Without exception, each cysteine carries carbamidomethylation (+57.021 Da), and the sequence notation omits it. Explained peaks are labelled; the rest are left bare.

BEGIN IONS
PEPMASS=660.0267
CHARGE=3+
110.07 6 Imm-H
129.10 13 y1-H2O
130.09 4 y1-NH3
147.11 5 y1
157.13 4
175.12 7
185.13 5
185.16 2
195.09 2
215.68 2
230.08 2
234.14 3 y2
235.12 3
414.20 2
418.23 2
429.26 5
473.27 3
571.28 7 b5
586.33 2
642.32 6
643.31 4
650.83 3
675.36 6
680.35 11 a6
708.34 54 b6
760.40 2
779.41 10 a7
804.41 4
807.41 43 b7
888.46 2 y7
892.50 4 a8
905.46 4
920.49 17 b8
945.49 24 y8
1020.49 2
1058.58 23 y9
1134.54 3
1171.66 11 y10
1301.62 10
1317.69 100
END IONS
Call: IREGDHVIIGQCRPLSK
Reliability: 0.99
Other contenders: none close
Molecular formula: C84H144N28O25S
Precursor mass error: +0.2 ppm
Share of listed intensity explained: 56%
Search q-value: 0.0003
Protein's organism: Brachypodium distachyon
Measured neutral mass: 1977.058 Da

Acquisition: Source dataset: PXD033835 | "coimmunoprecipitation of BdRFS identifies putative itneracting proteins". Source species: Brachypodium distachyon. Sample conditions: material: leaf; health: healthy; extract: co-immunoprecipitation eluate, in-gel trypsin digest. Proteins were proteolysed with trypsin. Run on Q Exactive HF. Fragments with a clear isotope pattern were recalculated as singly charged ions.